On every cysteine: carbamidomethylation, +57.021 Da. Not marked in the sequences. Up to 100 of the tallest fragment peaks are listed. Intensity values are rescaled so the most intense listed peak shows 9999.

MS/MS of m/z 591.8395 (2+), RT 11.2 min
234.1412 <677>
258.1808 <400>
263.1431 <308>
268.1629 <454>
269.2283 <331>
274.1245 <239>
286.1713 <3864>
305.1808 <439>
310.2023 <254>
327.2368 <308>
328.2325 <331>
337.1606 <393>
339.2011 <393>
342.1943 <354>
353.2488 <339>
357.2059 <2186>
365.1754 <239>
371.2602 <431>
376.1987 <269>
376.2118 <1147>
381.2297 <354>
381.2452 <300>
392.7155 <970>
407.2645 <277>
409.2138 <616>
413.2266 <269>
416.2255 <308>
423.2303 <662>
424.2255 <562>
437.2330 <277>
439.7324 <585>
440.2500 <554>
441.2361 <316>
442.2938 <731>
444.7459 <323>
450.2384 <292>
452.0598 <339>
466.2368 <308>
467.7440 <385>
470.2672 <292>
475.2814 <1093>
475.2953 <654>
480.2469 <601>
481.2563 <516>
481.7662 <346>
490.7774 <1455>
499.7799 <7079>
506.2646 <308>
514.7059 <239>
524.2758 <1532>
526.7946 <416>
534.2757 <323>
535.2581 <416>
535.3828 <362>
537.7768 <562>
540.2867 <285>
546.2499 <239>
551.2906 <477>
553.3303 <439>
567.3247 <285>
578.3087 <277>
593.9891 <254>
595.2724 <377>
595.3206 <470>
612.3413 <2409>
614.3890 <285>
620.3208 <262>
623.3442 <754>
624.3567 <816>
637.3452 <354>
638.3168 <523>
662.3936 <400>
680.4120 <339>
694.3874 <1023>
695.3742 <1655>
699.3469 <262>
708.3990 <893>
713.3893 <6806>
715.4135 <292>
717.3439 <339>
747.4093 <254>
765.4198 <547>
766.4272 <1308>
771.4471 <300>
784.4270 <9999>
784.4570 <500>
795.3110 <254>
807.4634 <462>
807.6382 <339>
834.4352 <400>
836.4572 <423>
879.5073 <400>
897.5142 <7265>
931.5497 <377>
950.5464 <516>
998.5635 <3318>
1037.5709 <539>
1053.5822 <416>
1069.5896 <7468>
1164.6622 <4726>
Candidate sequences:
#1 LATIATHVAASK, near certain, 99%
Mass error: -10.5 ppm
Share of listed intensity explained: 67%
Cleavages seen: 10 of 11
Stretches of unproven order: S11-K12
Assigned peaks: {"y2": 234.14, "a3": 258.18, "b3-H2O": 268.16, "b3": 286.17, "y3": 305.18, "y7^2+": 357.21, "y4": 376.21, "b4-H2O": 381.25, "y8^2+": 392.72, "ATHV internal": 409.21, "IATH internal": 423.23, "y9-H2O^2+": 440.25, "y5": 475.28, "y10-H2O^2+": 490.78, "y10^2+": 499.78, "y11-NH3^2+": 526.79, "b6-H2O": 553.33, "y6-NH3": 595.32, "y6": 612.34, "y7-H2O": 695.37, "b7": 708.40, "y7": 713.39, "y8-H2O": 766.43, "y8": 784.43, "b8": 807.46, "y9-H2O": 879.51, "y9": 897.51, "b10-H2O": 931.55, "y10": 998.56, "y11": 1069.59}

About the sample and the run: The protein sample was treated with trypsin for digestion.